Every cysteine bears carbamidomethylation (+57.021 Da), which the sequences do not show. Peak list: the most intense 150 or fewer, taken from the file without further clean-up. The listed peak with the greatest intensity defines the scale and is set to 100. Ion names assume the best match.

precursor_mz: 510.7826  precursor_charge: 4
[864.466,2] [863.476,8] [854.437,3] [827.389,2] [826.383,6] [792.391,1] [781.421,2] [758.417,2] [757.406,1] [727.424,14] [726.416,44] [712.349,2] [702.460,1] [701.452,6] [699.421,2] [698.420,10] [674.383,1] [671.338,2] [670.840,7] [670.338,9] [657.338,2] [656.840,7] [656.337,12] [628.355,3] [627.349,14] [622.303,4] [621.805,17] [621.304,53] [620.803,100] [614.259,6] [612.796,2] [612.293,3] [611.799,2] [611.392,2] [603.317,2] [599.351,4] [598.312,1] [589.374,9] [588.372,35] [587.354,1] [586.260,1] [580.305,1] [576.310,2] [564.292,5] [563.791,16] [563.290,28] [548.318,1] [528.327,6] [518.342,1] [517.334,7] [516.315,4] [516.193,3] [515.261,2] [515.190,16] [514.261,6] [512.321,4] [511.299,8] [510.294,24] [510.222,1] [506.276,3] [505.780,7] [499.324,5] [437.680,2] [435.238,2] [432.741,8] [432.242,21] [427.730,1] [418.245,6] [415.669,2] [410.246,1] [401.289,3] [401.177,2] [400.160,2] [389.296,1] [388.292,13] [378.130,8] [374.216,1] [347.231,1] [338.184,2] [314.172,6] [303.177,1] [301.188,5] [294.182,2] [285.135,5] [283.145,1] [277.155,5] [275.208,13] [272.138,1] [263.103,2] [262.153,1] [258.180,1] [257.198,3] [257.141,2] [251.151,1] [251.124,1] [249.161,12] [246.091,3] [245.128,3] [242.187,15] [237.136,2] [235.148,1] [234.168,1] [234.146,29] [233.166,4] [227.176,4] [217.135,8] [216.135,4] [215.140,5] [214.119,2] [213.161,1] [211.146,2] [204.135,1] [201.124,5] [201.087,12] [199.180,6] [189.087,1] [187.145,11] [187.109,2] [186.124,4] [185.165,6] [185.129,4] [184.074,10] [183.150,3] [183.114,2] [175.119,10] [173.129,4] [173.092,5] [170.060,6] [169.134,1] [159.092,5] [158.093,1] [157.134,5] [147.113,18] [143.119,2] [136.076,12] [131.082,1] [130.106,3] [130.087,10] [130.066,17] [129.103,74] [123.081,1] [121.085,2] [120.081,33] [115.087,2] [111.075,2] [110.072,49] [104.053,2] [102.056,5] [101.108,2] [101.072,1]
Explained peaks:
147.113  y1 +K
275.208  y2 +K
388.292  y3 +L
517.334  y4 +E
588.372  y5 +A
701.452  y6 +I
272.138  b2 +DR
401.177  b3 +E
514.261  b4 +L
627.349  b5 +L
314.172  b5++
726.416  b6 +V
863.476  b7 +H
432.242  b7++
505.780  b8++ +F
563.290  b9++ +D
620.803  b10++ +D
670.338  b11++ +V
129.103  y1-H2O
130.087  y1-NH3
257.198  y2-H2O
258.180  y2-NH3
499.324  y4-H2O
611.799  b10-H2O++
612.293  b10-NH3++
599.351  a5
698.420  a6
157.134  int. IA-CO
173.092  int. AE-CO
185.129  int. IA
185.165  int. LV-CO
199.180  int. LL-CO
201.087  int. AE
213.161  int. LV
227.176  int. LL
237.136  int. VH
242.187  int. LK
257.141  int. HF-CO
263.103  int. FD
285.135  int. HF
378.130  int. FDD
400.160  int. HFD
512.321  int. RELL
515.190  int. HFDD
101.108  immonium K
102.056  immonium E
110.072  immonium H
120.081  immonium F
111.075  immonium H iso1
121.085  immonium F iso1
130.106  y1-H2O iso1
389.296  y3 iso1
432.741  b7++ iso1
515.261  b4 iso1
516.193  int. HFDD iso1
518.342  y4 iso1
563.791  b9++ iso1
564.292  b9++ iso2
589.374  y5 iso1
612.796  b10-NH3++ iso1
621.304  b10++ iso1
621.805  b10++ iso2
622.303  b10++ iso3
628.355  b5 iso1
670.840  b11++ iso1
671.338  b11++ iso2
699.421  a6 iso1
702.460  y6 iso1
727.424  b6 iso1
Call: DRELLVHFDDVIAELKK - secure, 99%
Modified residues: none; Calculated mass: 2039.1051 Da; Precursor error: -1.9 ppm; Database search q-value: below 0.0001; Precursor neutral mass: 2039.101 Da; Residues the ladder does not order: D1-R2

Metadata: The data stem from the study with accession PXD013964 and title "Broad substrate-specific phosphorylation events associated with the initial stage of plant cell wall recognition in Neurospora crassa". Derived from Neurospora crassa. The sample: strain: FGSC 2489; genotype: wild type; medium: Vogel's salts, pre-grown on 2% sucrose; treatment: cellobiose; dose: 0.5%; time: 2 minute. The enzyme used for digestion was trypsin. Measured on Q Exactive.